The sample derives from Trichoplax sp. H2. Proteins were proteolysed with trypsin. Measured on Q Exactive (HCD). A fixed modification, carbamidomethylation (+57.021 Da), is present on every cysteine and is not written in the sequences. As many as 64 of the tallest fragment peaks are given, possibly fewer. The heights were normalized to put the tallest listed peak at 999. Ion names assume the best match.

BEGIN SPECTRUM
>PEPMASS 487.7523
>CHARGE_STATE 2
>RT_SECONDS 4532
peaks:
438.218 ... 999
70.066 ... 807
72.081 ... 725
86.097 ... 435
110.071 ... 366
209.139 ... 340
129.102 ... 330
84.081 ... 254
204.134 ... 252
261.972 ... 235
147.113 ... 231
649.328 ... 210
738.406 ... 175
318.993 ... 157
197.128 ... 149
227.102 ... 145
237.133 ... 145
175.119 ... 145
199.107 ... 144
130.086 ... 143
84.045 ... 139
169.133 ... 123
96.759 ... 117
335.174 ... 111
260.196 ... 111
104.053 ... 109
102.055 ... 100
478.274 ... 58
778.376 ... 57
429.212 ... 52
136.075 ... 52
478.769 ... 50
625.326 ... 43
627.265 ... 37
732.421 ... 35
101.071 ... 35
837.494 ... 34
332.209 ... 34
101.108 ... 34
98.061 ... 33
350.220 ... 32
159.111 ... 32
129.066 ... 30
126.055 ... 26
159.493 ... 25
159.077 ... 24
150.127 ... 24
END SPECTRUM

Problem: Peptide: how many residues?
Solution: 9 residues.

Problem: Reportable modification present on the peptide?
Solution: No modifications to list.

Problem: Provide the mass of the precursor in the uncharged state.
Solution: It is 973.490 Da, since (m/z − 1.00728) × 2 gives that value.

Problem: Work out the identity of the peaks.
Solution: 70.066 = P immonium | 72.081 = V immonium | 84.045 = E-H2O immonium | 84.081 = K-NH3 immonium | 86.097 = L/I immonium | 101.108 = K immonium | 102.055 = E immonium | 104.053 = M immonium | 129.102 = y1-H2O | 130.086 = y1-NH3 | 147.113 = y1 | 169.133 = a2 | 197.128 = b2 | 199.107 = int(PE-CO) | 204.134 = y2 | 227.102 = int(PE) | 335.174 = y3 | 429.212 = y8-H2O 2+ | 438.218 = y8 2+ | 649.328 = y6 | 778.376 = y7

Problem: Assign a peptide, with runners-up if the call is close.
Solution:
1. VPESNIMGK 99%

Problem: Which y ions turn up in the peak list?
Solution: y1, y2, y3, y6, y7 and y8.

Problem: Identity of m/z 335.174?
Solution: Identity of m/z 335.174: y3 - the last 3 residues (MGK), charge 1+.